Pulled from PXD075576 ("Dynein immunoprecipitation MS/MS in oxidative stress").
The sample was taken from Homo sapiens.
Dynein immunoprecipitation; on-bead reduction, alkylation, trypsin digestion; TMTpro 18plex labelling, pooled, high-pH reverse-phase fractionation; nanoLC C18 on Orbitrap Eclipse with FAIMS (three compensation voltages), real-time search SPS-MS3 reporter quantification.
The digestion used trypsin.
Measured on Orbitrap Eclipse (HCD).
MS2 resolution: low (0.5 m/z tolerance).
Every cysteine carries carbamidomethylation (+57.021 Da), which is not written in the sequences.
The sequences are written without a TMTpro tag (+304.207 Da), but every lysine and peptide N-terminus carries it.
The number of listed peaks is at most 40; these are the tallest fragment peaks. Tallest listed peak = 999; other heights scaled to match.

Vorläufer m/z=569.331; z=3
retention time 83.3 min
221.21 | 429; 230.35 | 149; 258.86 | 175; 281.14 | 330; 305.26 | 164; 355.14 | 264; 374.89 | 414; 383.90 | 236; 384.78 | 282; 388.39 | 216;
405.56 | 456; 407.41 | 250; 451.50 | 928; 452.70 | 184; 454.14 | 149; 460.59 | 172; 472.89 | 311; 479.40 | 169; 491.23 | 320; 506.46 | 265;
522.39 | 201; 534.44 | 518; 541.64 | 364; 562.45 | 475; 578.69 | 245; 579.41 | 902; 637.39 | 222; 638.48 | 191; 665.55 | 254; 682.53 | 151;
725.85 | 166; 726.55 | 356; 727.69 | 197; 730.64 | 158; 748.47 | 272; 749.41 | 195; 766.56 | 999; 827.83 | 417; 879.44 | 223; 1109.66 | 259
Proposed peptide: TQMTLTFQK, 0.99
Modifications: only the fixed ones
Chemical formula: C64[13C]14H130N14[15N]4O21S
Calculated monoisotopic mass: 1704.9730 Da
Matched intensity: 55%
Backbone bonds with an ion: 7 of 8
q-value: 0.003
Protein match: Dimethyladenosine transferase 1, mitochondrial (TFB1M, Q8WVM0)
Protein's organism: Homo sapiens
Observed mass: 1704.971 Da
Order taken from the database: T1-Q2
Marked peaks: 766.56 is b(4), 451.50 is y(1), 579.41 is y(2), 534.44 is b(2), 827.83 is y(4), 374.89 is b(4)-H2O^2+, 726.55 is y(3), 491.23 is b(6)^2+, 748.47 is b(4)-H2O, 506.46 is a(2), 1109.66 is b(7)-H2O, 665.55 is b(3), 383.90 is b(4)^2+, 879.44 is b(5), 637.39 is a(3), 727.69 is y(3) iso1, 452.70 is y(1) iso1